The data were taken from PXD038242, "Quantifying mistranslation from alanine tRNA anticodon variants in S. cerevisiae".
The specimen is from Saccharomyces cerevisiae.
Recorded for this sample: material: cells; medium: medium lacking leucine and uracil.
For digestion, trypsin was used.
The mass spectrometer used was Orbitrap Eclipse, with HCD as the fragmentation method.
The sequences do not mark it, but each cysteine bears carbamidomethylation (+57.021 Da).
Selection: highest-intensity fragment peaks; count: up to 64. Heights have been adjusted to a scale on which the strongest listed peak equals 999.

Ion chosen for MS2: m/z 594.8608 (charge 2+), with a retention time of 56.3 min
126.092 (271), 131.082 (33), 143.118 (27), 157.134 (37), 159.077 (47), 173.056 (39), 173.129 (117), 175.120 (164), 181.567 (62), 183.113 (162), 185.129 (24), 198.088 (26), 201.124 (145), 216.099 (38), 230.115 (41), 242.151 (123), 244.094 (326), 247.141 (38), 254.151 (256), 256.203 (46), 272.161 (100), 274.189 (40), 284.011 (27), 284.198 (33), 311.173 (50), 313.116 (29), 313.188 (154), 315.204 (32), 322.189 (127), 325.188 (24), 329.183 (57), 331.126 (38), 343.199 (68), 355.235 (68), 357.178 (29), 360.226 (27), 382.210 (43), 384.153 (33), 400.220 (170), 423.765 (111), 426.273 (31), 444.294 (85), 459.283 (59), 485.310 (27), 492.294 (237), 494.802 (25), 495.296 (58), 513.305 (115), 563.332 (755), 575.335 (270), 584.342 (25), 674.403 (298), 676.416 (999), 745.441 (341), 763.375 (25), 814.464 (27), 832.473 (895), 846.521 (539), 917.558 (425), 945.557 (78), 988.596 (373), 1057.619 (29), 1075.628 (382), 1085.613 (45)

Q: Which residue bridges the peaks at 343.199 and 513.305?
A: The separation is 170.106, consistent with lysine (K) with acetylation at residue mass 170.106.

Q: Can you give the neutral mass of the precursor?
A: 1187.707 Da, from (m/z − 1.00728) × 2.

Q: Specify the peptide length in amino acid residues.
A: 10 amino acid residues.

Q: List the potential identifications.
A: ISAAK[Acetyl]LAK[Acetyl]FR (strong)

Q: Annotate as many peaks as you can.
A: 175.120 (y1), 322.189 (y2), 492.294 (y3), 563.332 (y4), 676.416 (y5), 846.521 (y6), 423.765 (y6 2+), 917.558 (y7), 459.283 (y7 2+), 988.596 (y8), 494.802 (y8 2+), 1075.628 (y9), 201.124 (b2), 272.161 (b3), 343.199 (b4), 513.305 (b5), 1057.619 (y9-H2O), 183.113 (b2-H2O), 254.151 (b3-H2O), 325.188 (b4-H2O), 495.296 (b5-H2O), 173.129 (a2), 315.204 (a4), 485.310 (a5), 131.082 (int(SA-CO)), 157.134 (int(LA-CO)), 159.077 (int(SA)), 185.129 (int(LA)), 230.115 (int(SAA)), 242.151 (int(AK[Acetyl])), 256.203 (int(K[Acetyl]L-CO)), 284.198 (int(K[Acetyl]L)), 313.188 (int(AAK[Acetyl])), 355.235 (int(AK[Acetyl]L)), 400.220 (int(SAAK[Acetyl])), 426.273 (int(AAK[Acetyl]L)), 126.092 (K(ac)-NH3 immonium), 143.118 (K(ac) immonium)

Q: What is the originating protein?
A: tRNA pseudouridine synthase 1 (PUS1, Q12211), residues 289 to 298.

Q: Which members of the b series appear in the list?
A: b2, b3, b4 and b5.

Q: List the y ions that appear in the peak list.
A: y1, y2, y3, y4, y5, y6, y7, y8 and y9.

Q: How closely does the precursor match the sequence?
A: Theoretical m/z 594.8586; mass error +3.7 ppm.